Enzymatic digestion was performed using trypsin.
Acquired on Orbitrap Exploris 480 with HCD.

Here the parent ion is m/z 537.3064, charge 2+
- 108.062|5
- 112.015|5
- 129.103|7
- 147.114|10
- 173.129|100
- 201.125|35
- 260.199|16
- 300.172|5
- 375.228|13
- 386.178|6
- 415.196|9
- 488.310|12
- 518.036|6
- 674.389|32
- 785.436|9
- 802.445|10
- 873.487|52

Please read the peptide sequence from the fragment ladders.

The 2+ precursor at m/z 537.3064 corresponds to a neutral mass of 1072.598 Da.

y ladder (C-terminus first), start = water + proton (19.018):
y1 147.114: +128.096 = K
y2 260.199: +113.085 = L/I
y3 375.228: +115.029 = D
y4 488.310: +113.082 = L/I
y5 674.389: +186.079 = W
y6 802.445: +128.056 = Q
y7 873.487: +71.042 = A
Final y -> MH+: 200.12 = possibly L/I + S, or T + V (order not shown)

Result: <200.12>AQWLDLK, incomplete where a mass is shown. Leu and Ile weigh the same, so both are written L.

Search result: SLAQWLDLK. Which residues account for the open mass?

200.12 = SL (calculated 200.116)
Calculated mass 1072.592 Da; observed 1072.598 Da.

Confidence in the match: 99%
Assigned peaks: 147.114 -> y1, 260.199 -> y2, 375.228 -> y3, 488.310 -> y4, 674.389 -> y5, 802.445 -> y6, 873.487 -> y7, 201.125 -> b2, 129.103 -> y1-18, 785.436 -> y6-17, 173.129 -> a2, 300.172 -> int. WL